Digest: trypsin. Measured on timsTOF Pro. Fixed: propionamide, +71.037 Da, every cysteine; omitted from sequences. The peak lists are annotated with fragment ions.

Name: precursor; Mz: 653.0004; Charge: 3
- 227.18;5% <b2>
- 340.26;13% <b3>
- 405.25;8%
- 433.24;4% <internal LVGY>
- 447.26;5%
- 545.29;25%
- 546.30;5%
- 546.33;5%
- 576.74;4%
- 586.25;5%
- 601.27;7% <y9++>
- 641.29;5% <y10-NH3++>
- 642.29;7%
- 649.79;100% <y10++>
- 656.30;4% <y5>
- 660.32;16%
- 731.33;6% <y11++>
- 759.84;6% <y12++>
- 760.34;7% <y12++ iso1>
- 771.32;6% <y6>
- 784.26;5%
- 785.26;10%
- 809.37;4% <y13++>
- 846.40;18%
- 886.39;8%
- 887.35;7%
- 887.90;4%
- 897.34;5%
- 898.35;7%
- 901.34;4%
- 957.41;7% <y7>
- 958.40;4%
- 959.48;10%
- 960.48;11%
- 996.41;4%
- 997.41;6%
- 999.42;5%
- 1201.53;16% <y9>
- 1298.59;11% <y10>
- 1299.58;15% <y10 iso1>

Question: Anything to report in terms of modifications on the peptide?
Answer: Negative.

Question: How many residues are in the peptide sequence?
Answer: It has 16 residues.

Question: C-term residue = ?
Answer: Lysine (K).

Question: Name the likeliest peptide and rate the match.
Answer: ILLVGYPPFWDEDQHK
Chance of being right: 99%
Other contenders: nothing close

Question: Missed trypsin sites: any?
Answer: No.

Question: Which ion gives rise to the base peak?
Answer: It is y10++ at m/z 649.79: the last 10 residues (PPFWDEDQHK), charge 2+.